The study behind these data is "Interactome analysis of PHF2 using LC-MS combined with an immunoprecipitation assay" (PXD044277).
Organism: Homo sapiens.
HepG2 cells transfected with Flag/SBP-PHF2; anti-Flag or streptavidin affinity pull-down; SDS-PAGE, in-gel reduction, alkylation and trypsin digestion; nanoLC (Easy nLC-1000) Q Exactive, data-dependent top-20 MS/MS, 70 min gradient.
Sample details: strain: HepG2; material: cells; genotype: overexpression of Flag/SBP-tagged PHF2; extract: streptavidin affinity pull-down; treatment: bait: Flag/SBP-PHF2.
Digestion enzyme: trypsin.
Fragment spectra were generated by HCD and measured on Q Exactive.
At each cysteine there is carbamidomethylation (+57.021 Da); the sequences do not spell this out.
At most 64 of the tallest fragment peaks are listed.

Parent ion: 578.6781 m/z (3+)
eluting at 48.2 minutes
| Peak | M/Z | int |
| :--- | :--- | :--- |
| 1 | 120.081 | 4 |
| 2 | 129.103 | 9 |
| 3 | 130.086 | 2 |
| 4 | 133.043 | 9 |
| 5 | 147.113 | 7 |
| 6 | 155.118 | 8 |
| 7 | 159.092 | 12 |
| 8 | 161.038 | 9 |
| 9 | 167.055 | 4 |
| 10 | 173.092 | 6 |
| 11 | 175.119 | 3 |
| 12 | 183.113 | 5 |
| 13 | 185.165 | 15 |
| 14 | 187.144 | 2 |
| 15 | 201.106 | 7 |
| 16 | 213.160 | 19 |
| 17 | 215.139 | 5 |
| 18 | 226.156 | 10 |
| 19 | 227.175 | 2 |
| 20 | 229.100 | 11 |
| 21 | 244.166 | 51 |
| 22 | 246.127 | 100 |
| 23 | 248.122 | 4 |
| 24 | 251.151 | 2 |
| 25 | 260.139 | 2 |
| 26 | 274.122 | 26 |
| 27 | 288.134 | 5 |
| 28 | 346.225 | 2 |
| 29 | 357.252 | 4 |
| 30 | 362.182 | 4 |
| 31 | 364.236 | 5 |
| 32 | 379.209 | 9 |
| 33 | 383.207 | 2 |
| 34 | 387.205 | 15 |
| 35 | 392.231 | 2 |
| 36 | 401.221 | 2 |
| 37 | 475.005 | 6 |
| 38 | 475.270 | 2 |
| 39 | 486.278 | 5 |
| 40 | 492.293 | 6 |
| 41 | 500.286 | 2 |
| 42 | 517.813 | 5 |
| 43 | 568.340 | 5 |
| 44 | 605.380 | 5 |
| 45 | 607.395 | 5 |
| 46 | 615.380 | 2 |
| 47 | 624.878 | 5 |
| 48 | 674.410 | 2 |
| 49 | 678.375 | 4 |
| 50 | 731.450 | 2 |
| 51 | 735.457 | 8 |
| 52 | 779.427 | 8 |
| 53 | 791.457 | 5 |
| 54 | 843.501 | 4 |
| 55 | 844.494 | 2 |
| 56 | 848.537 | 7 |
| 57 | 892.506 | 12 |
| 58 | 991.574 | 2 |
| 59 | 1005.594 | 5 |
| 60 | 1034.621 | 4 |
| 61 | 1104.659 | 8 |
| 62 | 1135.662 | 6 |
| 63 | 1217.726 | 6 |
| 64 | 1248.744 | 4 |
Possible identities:
1) CILVITWIQHLIPK, high, 99%
PTMs: only the fixed ones
Bond coverage: 11 of 13
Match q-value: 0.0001
Protein match: Proteasome activator complex subunit 2 (PSME2, Q9UL46)
Species: Homo sapiens
Residues whose order the peaks leave open: C1-I2, H10-L11
Peak identities: 147.113 y1, 244.166 y2, 357.252 y3, 607.395 y5, 735.457 y6, 848.537 y7, 1034.621 y8, 517.813 y8^2, 1135.662 y9, 568.340 y9^2, 1248.744 y10, 624.878 y10^2, 674.410 y11^2, 274.122 b2, 387.205 b3, 486.278 b4, 129.103 y1-18, 130.086 y1-17, 226.156 y2-18, 133.043 a1, 246.127 a2, 185.165 internal LV-28, 187.144 internal IT-28, 213.160 internal LV, 215.139 internal IT, 227.175 internal IL, 251.151 internal HL, 260.139 internal TW-28, 288.134 internal TW, 364.236 internal HLI, 379.209 internal IQH, 383.207 internal ITW-18, 401.221 internal ITW, 492.293 internal IQHL, 500.286 internal VITW, 159.092 immonium W